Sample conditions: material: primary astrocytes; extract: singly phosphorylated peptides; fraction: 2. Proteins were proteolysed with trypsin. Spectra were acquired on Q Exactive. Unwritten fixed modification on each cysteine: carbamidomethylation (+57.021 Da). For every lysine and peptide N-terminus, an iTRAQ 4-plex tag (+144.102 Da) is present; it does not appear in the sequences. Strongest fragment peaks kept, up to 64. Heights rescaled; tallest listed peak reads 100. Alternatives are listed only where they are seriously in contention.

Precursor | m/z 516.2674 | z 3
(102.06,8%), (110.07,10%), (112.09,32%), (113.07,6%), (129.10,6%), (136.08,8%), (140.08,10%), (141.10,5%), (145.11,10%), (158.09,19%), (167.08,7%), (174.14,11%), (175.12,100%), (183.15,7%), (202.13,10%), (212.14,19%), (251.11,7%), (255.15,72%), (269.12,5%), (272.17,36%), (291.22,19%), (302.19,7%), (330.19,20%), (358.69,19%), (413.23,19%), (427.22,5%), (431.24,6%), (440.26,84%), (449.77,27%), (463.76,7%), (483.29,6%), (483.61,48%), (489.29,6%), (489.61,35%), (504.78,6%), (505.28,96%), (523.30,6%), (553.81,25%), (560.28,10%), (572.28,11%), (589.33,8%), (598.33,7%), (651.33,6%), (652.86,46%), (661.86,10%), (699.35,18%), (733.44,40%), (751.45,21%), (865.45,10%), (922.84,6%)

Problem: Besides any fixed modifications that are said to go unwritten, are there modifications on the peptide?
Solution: Yes. What should be reported: phosphorylation on T9.

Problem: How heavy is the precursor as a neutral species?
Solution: Using (m/z − 1.00728) × 3, the mass is 1545.780 Da.

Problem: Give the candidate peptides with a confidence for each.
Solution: GGATERPLT(ph)PAPR
Confidence: 0.99

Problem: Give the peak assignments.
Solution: 102.06 is E immonium | 112.09 is R-NH3 immonium | 145.11 is whole tag | 158.09 is y1-NH3 | 174.14 is a1 | 175.12 is y1 | 202.13 is b1 | 255.15 is y2-NH3 | 272.17 is y2 | 302.19 is a3 | 330.19 is b3 | 358.69 is b6++ | 413.23 is b4-H2O | 431.24 is b4 | 440.26 is y4 | 463.76 is b8++ | 483.61 is prec-H3PO4+++ | 505.28 is b9-H3PO4++ | 523.30 is y5-H3PO4 | 553.81 is b10-H3PO4++ | 560.28 is b5 | 589.33 is b11-H3PO4++ | 699.35 is b6-NH3 | 733.44 is y7-H3PO4

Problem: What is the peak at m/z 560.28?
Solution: Peak at m/z 560.28, assigned b5: the first 5 residues (GGATE), charge 1+.

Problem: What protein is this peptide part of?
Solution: Trinucleotide repeat-containing gene 18 protein (Tnrc18, Q80WC3), residues 2069 to 2081.